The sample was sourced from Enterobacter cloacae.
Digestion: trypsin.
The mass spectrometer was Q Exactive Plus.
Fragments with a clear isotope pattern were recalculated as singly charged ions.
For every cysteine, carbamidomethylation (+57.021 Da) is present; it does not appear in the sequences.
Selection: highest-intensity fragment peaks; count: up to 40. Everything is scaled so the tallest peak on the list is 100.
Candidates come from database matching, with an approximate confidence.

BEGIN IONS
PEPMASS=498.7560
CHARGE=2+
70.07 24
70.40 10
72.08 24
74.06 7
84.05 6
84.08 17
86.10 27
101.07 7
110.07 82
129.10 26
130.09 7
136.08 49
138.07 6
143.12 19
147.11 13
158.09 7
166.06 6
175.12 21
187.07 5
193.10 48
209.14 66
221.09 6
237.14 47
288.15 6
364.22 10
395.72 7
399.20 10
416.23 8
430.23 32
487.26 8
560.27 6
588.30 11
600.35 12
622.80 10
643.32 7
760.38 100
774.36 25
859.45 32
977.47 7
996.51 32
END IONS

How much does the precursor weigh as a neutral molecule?
995.497 Da. Working: subtract the proton mass 1.00728 from the m/z, then multiply by 2.

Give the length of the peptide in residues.
Residue count: 9.

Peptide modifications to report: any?
None.

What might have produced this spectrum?
HVCIAPGSR (near certain)

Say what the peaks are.
175.12,y1
416.23,y4
487.26,y5
600.35,y6
760.38,y7
859.45,y8
430.23,y8++
237.14,b2
158.09,y1-NH3
399.20,y4-NH3
209.14,a2
996.51,precursor
70.07,immonium P
72.08,immonium V
86.10,immonium L/I
110.07,immonium H

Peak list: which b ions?
b2.

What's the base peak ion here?
The identity of the m/z 760.38 peak is y7: the last 7 residues (CIAPGSR), charge 1+.

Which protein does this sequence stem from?
2-succinyl-5-enolpyruvyl-6-hydroxy-3-cyclohexene-1-carboxylate synthase (menD, A0AAW6NUI3), residues 25 to 33; number of other genes with the same peptide: 1.

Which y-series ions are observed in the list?
y1, y4, y5, y6, y7 and y8.